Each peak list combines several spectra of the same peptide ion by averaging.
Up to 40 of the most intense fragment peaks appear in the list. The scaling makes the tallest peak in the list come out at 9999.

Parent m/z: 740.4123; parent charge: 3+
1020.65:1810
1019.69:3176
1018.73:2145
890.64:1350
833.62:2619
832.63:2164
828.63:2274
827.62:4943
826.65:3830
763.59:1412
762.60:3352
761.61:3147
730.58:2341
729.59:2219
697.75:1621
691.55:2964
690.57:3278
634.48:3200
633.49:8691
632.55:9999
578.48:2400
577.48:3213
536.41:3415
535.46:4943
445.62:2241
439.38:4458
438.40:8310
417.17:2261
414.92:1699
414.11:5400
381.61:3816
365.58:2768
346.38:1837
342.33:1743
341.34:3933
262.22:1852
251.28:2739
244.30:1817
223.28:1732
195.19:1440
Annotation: y6 632.55; y4 438.40; y8++ 414.11; y5 535.46; y3 341.34; y8 826.65; b8++ 381.61; b7 690.57; b6 577.48; b8 761.61; y7++ 365.58; b2 251.28; b9++ 417.17; b10++ 445.62; y7 729.59; b9 832.63; b11 1018.73; y2 244.30; a2 223.28; b14++ 697.75
Best match: HLIAAALAAGEFN(+0.98)LPPPPPPPK
ID confidence: 99%
Modified residues: deamidation on N13; Chemical formula: C106H163N25O27; Monoisotopic mass: 2218.2150 Da; Cleavages seen: 14 of 21; Residues the ladder does not order: H1-L2, I3-A6, F12-L14, P21-K22

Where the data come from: The specimen is from Zea mays. Which fragmentation method? HCD. Fragment m/z values are accurate only to about 0.5.